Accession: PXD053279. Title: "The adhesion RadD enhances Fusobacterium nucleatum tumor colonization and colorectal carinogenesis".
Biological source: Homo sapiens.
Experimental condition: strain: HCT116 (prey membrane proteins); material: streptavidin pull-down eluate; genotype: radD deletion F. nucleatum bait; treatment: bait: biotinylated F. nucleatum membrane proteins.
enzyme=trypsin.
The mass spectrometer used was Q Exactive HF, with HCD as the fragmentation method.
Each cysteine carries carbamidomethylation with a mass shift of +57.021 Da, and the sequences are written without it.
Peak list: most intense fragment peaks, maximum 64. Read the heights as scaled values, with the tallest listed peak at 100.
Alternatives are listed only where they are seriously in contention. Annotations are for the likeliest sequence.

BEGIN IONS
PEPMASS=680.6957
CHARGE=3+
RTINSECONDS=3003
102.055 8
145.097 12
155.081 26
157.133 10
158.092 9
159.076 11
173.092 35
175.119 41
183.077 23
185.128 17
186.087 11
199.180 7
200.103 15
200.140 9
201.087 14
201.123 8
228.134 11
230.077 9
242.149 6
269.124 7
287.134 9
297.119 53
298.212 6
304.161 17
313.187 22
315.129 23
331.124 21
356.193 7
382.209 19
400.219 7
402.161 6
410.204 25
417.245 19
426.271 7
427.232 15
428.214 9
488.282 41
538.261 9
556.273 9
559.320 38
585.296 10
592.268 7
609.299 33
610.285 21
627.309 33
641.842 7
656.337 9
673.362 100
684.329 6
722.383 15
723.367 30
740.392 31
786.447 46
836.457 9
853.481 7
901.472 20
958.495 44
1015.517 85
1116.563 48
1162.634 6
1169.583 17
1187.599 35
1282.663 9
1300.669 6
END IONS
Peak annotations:
- 102.06: a1
- 157.13: internal AL-CO
- 158.09: y1-NH3
- 159.08: internal TG
- 173.09: a2
- 175.12: y1
- 183.08: b2-H2O
- 185.13: internal AL
- 186.09: internal AN
- 200.10: internal QA
- 200.14: internal NL-CO
- 201.09: b2
- 228.13: internal NL
- 230.08: internal GGD
- 242.15: internal LQ
- 287.13: a3
- 297.12: b3-H2O
- 298.21: internal ALI
- 304.16: y2
- 313.19: internal LQA
- 315.13: b3
- 331.12: internal TGGD
- 356.19: internal NLQ
- 400.22: y3-NH3
- 410.20: b4-H2O
- 417.25: y3
- 426.27: internal LQAL
- 427.23: internal ANLQ
- 428.21: b4
- 488.28: y4
- 538.26: b5-H2O
- 556.27: b5
- 559.32: y5
- 585.30: y12-H2O²⁺
- 609.30: b6-H2O
- 610.29: b6-NH3
- 627.31: b6
- 641.84: y13-H2O²⁺
- 656.34: y6-NH3
- 673.36: y6
- 722.38: b7-H2O
- 723.37: b7-NH3
- 740.39: b7
- 786.45: y7
- 836.46: b8-NH3
- 853.48: b8
- 901.47: y8
- 958.50: y9
- 1015.52: y10
- 1116.56: y11
- 1169.58: y12-H2O
- 1187.60: y12
- 1282.66: y13-H2O
Leading candidate: EANLQALIATGGDINAAIER - 0.99
Elemental formula: C86H146N26O31
Intensity explained: 91%
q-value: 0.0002
Observed mass: 2039.065 Da
Order not fixed by the main ion series: E1-A2